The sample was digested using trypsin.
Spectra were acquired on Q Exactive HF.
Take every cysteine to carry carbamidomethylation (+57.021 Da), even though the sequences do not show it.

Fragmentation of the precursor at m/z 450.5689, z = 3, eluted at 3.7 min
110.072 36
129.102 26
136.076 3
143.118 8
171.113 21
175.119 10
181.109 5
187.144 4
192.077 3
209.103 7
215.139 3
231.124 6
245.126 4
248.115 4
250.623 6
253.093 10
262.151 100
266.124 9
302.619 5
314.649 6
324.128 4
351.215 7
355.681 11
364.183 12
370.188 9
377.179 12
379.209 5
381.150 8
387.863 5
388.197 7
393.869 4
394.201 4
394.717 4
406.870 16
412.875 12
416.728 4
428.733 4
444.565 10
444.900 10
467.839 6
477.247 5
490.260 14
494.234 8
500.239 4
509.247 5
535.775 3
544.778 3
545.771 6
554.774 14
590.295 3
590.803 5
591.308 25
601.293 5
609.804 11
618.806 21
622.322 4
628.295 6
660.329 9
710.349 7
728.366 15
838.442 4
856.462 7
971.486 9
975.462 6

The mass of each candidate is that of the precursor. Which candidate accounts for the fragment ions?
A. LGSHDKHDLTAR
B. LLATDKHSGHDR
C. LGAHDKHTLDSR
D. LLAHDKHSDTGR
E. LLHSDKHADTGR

C (LGAHDKHTLDSR). b and y ions matched to peaks: 5 for A, 2 for B, 17 for C, 2 for D and 2 for E.

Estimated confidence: high, 99%
Assignments: 110.07: Imm-H | 143.12: a2 | 171.11: b2 | 175.12: y1 | 181.11: int. AH-CO | 187.14: int. TL-CO | 209.10: int. AH | 215.14: int. TL | 245.13: y2-NH3 | 253.09: int. HD | 262.15: y2 | 266.12: int. GAH | 324.13: int. AHD | 351.22: a4 | 355.68: y6-H2O(2+) | 370.19: y9(3+) | 377.18: y3 | 379.21: b4 | 381.15: int. GAHD | 393.87: y10(3+) | 394.20: y10(3+) M+1 | 412.88: y11(3+) | 428.73: y7(2+) | 444.57: prec-H2O(3+) | 444.90: prec-H2O(3+) M+1 | 477.25: y8-H2O(2+) | 490.26: y4 | 494.23: b5 | 535.78: b10-H2O(2+) | 544.78: b10(2+) | 545.77: y9-H2O(2+) | 554.77: y9(2+) | 590.30: y10(2+) | 591.31: y5 | 609.80: y11-H2O(2+) | 618.81: y11(2+) | 622.32: b6 | 710.35: y6-H2O | 728.37: y6 | 838.44: y7-H2O | 856.46: y7 | 971.49: y8